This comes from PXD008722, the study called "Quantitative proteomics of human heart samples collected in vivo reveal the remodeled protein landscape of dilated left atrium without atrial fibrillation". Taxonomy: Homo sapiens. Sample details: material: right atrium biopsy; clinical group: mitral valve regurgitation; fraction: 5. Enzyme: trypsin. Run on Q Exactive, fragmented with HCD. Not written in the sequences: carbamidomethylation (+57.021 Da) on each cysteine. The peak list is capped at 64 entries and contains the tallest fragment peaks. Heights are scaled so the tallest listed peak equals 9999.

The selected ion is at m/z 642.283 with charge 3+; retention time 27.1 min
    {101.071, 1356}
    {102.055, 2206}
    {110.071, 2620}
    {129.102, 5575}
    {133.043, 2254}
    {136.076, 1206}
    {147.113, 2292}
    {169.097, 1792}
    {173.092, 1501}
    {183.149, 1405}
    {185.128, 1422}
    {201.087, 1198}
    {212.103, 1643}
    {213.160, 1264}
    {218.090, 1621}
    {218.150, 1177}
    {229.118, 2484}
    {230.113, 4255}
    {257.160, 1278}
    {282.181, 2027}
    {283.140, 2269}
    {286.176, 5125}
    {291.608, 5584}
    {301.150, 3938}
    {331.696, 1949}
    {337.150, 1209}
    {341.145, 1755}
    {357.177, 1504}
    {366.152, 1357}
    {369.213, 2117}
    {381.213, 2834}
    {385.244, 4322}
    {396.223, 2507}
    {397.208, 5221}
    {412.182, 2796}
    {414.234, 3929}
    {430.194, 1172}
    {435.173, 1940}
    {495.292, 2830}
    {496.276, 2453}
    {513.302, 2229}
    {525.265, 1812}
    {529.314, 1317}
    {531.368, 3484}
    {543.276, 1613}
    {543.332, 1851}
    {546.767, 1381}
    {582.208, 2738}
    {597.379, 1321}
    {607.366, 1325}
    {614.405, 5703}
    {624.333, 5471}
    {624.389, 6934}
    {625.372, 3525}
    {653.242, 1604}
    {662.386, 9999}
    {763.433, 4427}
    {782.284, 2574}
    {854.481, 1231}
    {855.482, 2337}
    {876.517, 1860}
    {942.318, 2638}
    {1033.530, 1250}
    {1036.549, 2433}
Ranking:
1. HNNCM[Dioxidation]AECLTPAIYAK - probable
Calculated monoisotopic mass: 1923.8277 Da | Cleavages seen: 8 of 15 | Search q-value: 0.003 | Source protein: Creatine kinase S-type, mitochondrial (CKMT2, P17540) | Residues: 60-75 | Precursor neutral mass: 1923.827 Da | Order not shown by the fragments: H1-N3, C4-E7, P11-I13
Labelled peaks:
    {101.071, 1356} "?"
    {102.055, 2206} "immonium E"
    {110.071, 2620} "immonium H"
    {129.102, 5575} "y1-H2O"
    {133.043, 2254} "immonium C(cam)"
    {136.076, 1206} "immonium Y"
    {147.113, 2292} "y1"
    {169.097, 1792} "?"
    {173.092, 1501} "?"
    {183.149, 1405} "?"
    {185.128, 1422} "?"
    {201.087, 1198} "?"
    {212.103, 1643} "?"
    {213.160, 1264} "?"
    {218.090, 1621} "?"
    {218.150, 1177} "y2"
    {229.118, 2484} "?"
    {230.113, 4255} "?"
    {257.160, 1278} "?"
    {282.181, 2027} "?"
    {283.140, 2269} "?"
    {286.176, 5125} "?"
    {291.608, 5584} "?"
    {301.150, 3938} "?"
    {331.696, 1949} "y6++"
    {337.150, 1209} "?"
    {341.145, 1755} "?"
    {357.177, 1504} "?"
    {366.152, 1357} "b3"
    {369.213, 2117} "?"
    {381.213, 2834} "y3"
    {385.244, 4322} "?"
    {396.223, 2507} "?"
    {397.208, 5221} "?"
    {412.182, 2796} "?"
    {414.234, 3929} "?"
    {430.194, 1172} "?"
    {435.173, 1940} "?"
    {495.292, 2830} "?"
    {496.276, 2453} "?"
    {513.302, 2229} "?"
    {525.265, 1812} "?"
    {529.314, 1317} "?"
    {531.368, 3484} "?"
    {543.276, 1613} "?"
    {543.332, 1851} "?"
    {546.767, 1381} "?"
    {582.208, 2738} "?"
    {597.379, 1321} "?"
    {607.366, 1325} "?"
    {614.405, 5703} "?"
    {624.333, 5471} "?"
    {624.389, 6934} "?"
    {625.372, 3525} "?"
    {653.242, 1604} "?"
    {662.386, 9999} "y6"
    {763.433, 4427} "y7"
    {782.284, 2574} "?"
    {854.481, 1231} "?"
    {855.482, 2337} "?"
    {876.517, 1860} "y8"
    {942.318, 2638} "?"
    {1033.530, 1250} "?"
    {1036.549, 2433} "y9"